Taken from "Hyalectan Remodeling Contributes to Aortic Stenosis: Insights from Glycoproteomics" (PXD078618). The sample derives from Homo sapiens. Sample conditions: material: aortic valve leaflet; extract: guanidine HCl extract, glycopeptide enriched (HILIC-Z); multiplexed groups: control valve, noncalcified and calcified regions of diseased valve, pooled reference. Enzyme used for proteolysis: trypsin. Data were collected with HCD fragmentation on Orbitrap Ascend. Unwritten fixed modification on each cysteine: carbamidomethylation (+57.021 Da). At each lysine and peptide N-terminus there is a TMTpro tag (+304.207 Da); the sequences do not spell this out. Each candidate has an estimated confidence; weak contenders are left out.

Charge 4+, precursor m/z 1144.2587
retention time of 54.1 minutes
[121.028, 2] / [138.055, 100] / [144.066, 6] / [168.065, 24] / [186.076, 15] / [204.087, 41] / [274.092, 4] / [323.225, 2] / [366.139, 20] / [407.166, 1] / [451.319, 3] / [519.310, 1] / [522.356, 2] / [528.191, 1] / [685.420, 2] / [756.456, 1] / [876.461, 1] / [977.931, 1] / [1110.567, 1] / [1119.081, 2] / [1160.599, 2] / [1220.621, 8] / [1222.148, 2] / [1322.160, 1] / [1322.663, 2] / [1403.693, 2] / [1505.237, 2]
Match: VDLEDFENNTAYAK, glycosylated (about 2337 Da of glycan, composition uncertain) - 90%
Fragment annotation: HexNAc fragment (138.06), HexNAc fragment (144.07), HexNAc-2H2O (168.07), HexNAc-H2O (186.08), HexNAc (204.09), HexHexNAc (366.14), y1+ (451.32), b2+ (519.31), y2+ (522.36), Hex2HexNAc (528.19), y3+ (685.42), y4+ (756.46), b5+ (876.46), Y0++ (1119.08), Y1++ (1220.62), Y2++ (1322.16), Y2++ 13C (1322.66)